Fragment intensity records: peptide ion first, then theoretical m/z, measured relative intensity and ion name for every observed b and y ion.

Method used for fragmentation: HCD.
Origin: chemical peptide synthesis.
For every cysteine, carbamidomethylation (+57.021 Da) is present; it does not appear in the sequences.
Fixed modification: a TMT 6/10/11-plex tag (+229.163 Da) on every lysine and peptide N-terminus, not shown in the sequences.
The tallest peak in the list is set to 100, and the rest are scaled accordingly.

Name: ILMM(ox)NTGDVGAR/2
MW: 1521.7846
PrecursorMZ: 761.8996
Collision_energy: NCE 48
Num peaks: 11
175.119 56 y1
246.156 4 y2
303.178 11 y3
343.254 67 b1
402.246 100 y4
456.338 48 b2
517.273 3 y5
574.294 11 y6
587.379 20 b3
675.342 3 y7
789.385 4 y8

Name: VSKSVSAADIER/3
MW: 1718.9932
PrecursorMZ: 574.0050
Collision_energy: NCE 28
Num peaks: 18
175.119 26 y1
304.162 7 y2
329.239 5 b1
387.268 4 b3(2+)
416.271 1 b2
417.246 43 y3
430.784 4 b4(2+)
480.318 11 b5(2+)
523.834 7 b6(2+)
532.273 1 y4
559.353 8 b7(2+)
594.871 5 b8(2+)
652.385 100 b9(2+)
674.347 1 y6
696.388 11 y11(2+)
708.927 12 b10(2+)
761.379 5 y7
773.448 28 b11(2+)

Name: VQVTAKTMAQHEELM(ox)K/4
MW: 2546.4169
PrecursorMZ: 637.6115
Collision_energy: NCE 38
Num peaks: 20
329.239 6 b1
376.276 51 y1
457.297 7 b2
516.273 6 y6(2+)
523.311 12 y2
543.358 12 b6(2+)
551.989 14 b11(3+)
556.366 8 b3
593.882 21 b7(2+)
595.003 48 b12(3+)
636.395 10 y3
638.017 60 b13(3+)
657.413 3 b4
659.402 28 b8(2+)
675.712 6 b14(3+)
694.920 42 b9(2+)
758.950 100 b10(2+)
765.438 14 y4
894.480 6 y5
956.522 5 b13(2+)

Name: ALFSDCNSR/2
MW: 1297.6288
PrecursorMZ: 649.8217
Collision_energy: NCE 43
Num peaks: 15
175.119 53 y1
262.151 19 y2
301.207 100 b1
376.194 10 y3
414.291 74 b2
536.225 96 y4
561.360 35 b3
648.392 16 b4
651.252 7 y5
738.284 10 y6
763.419 42 b5
885.352 11 y7
923.449 4 b6
998.436 9 y8
1037.492 2 b7

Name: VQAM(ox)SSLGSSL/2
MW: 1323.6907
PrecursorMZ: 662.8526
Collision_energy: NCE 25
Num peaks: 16
132.102 9 y1
219.134 89 y2
306.166 22 y3
329.239 7 b1
363.187 19 y4
457.297 11 b2
476.271 17 y5
528.334 13 b3
563.304 6 y6
675.370 50 b4
762.402 29 b5
849.434 100 b6
962.518 100 b7
1019.539 70 b8
1106.571 52 b9
1193.603 7 b10

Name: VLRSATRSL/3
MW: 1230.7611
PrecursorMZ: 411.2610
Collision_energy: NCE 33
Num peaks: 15
132.102 30 y1
219.134 24 y2
299.716 74 b3(2+)
329.239 100 b1
343.232 11 b4(2+)
375.235 17 y3
378.750 17 b5(2+)
395.730 12 y7(2+)
429.274 27 b6(2+)
442.323 54 b2
452.272 23 y8(2+)
476.283 61 y4
507.324 4 b7(2+)
547.320 44 y5
634.352 68 y6

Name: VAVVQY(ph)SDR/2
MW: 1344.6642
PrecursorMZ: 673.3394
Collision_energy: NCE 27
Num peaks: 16
175.119 100 y1
290.146 7 y2
329.239 68 b1
377.178 5 y3
400.276 35 b2
499.344 42 b3
598.413 29 b4
620.208 8 y4
726.471 18 b5
748.266 7 y5
847.335 25 y6
946.403 20 y7
969.501 7 b6
1017.440 44 y8
1056.533 3 b7
1171.560 44 b8